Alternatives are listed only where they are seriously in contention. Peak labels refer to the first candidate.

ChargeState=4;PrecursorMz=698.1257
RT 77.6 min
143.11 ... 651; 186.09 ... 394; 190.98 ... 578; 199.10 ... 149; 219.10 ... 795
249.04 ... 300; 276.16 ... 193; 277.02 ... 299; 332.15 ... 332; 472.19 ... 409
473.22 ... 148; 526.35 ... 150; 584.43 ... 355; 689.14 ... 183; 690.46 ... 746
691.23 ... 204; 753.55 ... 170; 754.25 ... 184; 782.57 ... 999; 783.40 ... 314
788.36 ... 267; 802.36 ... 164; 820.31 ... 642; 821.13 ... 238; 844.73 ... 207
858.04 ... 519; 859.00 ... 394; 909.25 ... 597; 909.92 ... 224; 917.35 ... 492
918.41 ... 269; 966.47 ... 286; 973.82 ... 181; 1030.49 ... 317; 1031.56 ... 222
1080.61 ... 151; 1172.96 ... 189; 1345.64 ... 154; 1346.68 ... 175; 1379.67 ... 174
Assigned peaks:
276.16 → y2
526.35 → y4
689.14 → y5
802.36 → y6
917.35 → y7
1030.49 → y8
584.43 → y9²⁺
1379.67 → y11
690.46 → y11²⁺
844.73 → y14²⁺
909.25 → y15²⁺
753.55 → y20³⁺
1172.96 → y21²⁺
782.57 → y21³⁺
820.31 → y22³⁺
858.04 → y23³⁺
219.10 → b2
332.15 → b3
754.25 → b15²⁺
190.98 → a2
788.36 → a9
918.41 → y7 13C
1031.56 → y8 13C
Assignment: SMLLSAVGGREVPIPDHIDIYHLTR
Confidence in the match: 99%
Close rivals: none in contention
Modified residues: none
Share of listed intensity explained: 65%
Bond coverage: 15 of 24
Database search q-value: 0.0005
Neutral mass: 2788.474 Da
Order not fixed by the main ion series: S1-M2, A6-R10, V12-I14, H22-L23, T24-R25

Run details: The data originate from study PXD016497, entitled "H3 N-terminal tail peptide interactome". The specimen is from Xenopus laevis. enzyme=trypsin. Spectra were acquired by HCD fragmentation; the instrument was Orbitrap Fusion. Low-resolution MS/MS; allow 0.5 m/z on fragment masses.